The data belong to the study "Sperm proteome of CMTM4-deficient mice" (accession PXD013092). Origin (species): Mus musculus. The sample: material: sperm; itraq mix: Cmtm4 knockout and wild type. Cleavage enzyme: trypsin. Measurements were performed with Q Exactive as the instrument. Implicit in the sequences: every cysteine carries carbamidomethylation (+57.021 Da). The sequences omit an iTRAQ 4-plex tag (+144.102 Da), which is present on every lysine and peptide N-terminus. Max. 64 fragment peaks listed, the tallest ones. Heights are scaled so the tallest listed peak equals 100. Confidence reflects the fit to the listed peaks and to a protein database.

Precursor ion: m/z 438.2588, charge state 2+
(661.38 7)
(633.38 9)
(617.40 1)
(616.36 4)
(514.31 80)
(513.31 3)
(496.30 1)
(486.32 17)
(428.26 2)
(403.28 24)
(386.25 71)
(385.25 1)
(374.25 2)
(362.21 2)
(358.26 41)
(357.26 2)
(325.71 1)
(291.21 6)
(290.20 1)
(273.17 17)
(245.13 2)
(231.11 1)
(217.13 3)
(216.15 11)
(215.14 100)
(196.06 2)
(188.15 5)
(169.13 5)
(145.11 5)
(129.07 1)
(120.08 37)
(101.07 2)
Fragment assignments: 215.14 [y(2)] | 362.21 [y(3)] | 216.15 [b(1)] | 273.17 [b(2)] | 386.25 [b(3)] | 514.31 [b(4)] | 661.38 [b(5)] | 496.30 [b(4)-18] | 188.15 [a(1)] | 358.26 [a(3)] | 486.32 [a(4)] | 633.38 [a(5)] | 217.13 [int(FP-28)] | 245.13 [int(FP)] | 101.07 [immonium Q] | 120.08 [immonium F] | 145.11 [whole tag]
Putative peptide: AGLQFPV
Confidence: fairly high
Mods: only the fixed ones | Calculated monoisotopic mass: 874.5034 Da | Mass error: -0.4 ppm | Share of listed intensity explained: 88% | Observed mass: 874.503 Da | Residues the ladder does not order: P6-V7